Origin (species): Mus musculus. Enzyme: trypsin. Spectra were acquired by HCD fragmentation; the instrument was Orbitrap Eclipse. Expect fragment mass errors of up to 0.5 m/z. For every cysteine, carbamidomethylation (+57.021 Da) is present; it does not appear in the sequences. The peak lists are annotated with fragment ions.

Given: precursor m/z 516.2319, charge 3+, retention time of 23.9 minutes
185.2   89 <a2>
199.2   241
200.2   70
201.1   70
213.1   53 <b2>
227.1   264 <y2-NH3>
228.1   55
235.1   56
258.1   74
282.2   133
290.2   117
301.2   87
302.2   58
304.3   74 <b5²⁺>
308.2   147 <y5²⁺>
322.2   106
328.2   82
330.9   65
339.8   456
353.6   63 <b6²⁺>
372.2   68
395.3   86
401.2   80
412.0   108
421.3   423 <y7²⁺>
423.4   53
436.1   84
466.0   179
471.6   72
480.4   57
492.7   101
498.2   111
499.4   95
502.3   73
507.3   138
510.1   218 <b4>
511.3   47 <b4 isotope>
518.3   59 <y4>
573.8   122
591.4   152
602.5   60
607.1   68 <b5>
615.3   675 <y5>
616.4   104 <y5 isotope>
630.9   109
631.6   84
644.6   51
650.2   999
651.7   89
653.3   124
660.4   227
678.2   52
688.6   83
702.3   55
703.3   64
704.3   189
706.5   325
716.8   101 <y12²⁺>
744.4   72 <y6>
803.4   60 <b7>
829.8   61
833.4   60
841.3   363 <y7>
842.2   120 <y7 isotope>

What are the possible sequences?
DPCHPVPEPCNPK (confident)

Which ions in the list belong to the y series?
y4, y5, y6, y7 and y12.